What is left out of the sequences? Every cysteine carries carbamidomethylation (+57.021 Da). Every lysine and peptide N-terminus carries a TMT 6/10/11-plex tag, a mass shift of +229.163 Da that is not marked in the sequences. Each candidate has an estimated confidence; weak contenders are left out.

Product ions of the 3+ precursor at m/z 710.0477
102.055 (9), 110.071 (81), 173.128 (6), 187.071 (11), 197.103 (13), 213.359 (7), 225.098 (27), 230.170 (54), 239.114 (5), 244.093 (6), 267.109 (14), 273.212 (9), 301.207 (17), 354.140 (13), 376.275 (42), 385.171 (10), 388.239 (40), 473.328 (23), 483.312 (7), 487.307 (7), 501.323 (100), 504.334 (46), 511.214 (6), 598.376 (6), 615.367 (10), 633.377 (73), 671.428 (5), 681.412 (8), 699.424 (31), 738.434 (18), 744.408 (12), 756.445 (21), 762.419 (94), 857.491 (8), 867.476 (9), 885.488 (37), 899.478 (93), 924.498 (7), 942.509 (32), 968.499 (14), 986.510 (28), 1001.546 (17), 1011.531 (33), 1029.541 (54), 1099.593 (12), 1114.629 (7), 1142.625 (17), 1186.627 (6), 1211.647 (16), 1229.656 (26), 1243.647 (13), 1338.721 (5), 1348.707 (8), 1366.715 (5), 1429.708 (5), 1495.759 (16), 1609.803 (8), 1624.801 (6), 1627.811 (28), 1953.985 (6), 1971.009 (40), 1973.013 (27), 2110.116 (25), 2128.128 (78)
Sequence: ASLPTGEGSISHEEQK
Probability: 99%
Chemical formula: C85[13C]8H152N22[15N]2O32
Intensity explained: 92%
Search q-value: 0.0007
Source protein: MICOS complex subunit MIC25 (CHCHD6, Q9BRQ6)
Observed mass: 2127.121 Da
Ion assignments: {"376.275": "y1", "504.334": "y2", "633.377": "y3", "762.419": "y4", "899.478": "y5", "986.510": "y6", "1099.593": "y7", "1186.627": "y8", "1243.647": "y9", "1429.708": "y11", "1627.811": "y13", "301.207": "b1", "388.239": "b2", "501.323": "b3", "598.376": "b4", "699.424": "b5", "756.445": "b6", "885.488": "b7", "942.509": "b8", "1029.541": "b9", "1142.625": "b10", "1229.656": "b11", "1366.715": "b12", "1495.759": "b13", "1624.801": "b14", "487.307": "y2-NH3", "615.367": "y3-H2O", "744.408": "y4-H2O", "968.499": "y6-H2O", "1609.803": "y13-H2O", "483.312": "b3-H2O", "681.412": "b5-H2O", "738.434": "b6-H2O", "867.476": "b7-H2O", "924.498": "b8-H2O", "1011.531": "b9-H2O", "1211.647": "b11-H2O", "1348.707": "b12-H2O", "273.212": "a1", "473.328": "a3", "671.428": "a5", "857.491": "a7", "1001.546": "a9", "1114.629": "a10", "1338.721": "a12", "2128.128": "parent", "187.071": "GE internal", "197.103": "SH-CO internal", "225.098": "SH internal", "239.114": "HE-CO internal", "244.093": "GEG internal", "267.109": "HE internal", "354.140": "SHE internal", "385.171": "PTGE internal", "102.055": "immonium E", "110.071": "immonium H", "230.170": "intact tag"}

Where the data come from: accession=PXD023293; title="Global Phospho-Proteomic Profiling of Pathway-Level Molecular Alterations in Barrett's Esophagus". The sample analysed here came from Homo sapiens. Enzyme used for proteolysis: trypsin. Measurements were performed with Q Exactive HF-X as the instrument. These are deconvoluted peaks, so an ion of higher charge, the precursor included, can appear at its 1+ m/z.